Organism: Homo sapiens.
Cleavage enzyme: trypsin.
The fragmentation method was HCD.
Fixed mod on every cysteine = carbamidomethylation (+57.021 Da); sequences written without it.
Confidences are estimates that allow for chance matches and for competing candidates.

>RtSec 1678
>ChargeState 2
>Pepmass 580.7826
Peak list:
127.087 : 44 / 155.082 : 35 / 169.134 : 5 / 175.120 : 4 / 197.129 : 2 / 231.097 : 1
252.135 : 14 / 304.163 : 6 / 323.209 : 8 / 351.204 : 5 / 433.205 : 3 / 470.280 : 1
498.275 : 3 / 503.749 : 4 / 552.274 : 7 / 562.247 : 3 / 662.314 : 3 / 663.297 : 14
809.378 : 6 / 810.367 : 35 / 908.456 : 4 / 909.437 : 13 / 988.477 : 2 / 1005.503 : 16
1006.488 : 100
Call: GPPVFTQ(+0.98)EER (99%)
Molecular formula: C51H77N13O18; Monoisotopic mass: 1159.5510 Da; Mass error: -0.3 ppm; Intensity explained: 92%; Source protein: Ethanolamine-phosphate cytidylyltransferase (PCYT2, Q99447); Position in protein: 67-76; Protein's organism: Homo sapiens; Neutral mass: 1159.551 Da; Residues whose order the peaks leave open: none
Annotation: 1006.488: y8, 127.087: a2, 155.082: b2, 810.367: y6, 663.297: y5, 252.135: b3, 909.437: y7, 323.209: a4, 552.274: y9++, 304.163: y2, 169.134: int(PV-CO), 351.204: b4, 175.120: y1, 503.749: y8++, 562.247: y4, 433.205: y3, 498.275: b5, 988.477: y8-H2O, 197.129: int(PV), 470.280: a5, 231.097: int(TQ(+0.98))